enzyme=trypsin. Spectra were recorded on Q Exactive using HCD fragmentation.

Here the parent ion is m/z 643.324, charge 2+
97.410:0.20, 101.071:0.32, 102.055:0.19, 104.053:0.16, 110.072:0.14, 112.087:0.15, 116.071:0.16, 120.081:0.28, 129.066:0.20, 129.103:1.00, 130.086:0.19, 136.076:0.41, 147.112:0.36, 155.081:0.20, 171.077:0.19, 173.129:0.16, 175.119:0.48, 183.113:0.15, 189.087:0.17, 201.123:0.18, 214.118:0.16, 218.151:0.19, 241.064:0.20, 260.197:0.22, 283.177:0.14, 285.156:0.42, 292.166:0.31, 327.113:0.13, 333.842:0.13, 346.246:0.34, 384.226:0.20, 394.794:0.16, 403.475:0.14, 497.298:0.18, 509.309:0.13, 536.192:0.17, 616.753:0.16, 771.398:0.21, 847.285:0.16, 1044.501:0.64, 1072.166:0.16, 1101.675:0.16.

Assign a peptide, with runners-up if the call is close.
GAISGEFDYKAK (almost certain, 99%)

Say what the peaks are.
y1 (147.112), y2 (218.151), y3 (346.246), y4 (509.309), y6 (771.398), y9 (1044.501), b2 (129.066), y1-H2O (129.103), y1-NH3 (130.086), y2-NH3 (201.123), a2 (101.071), imm(E) (102.055), imm(F) (120.081), imm(Y) (136.076)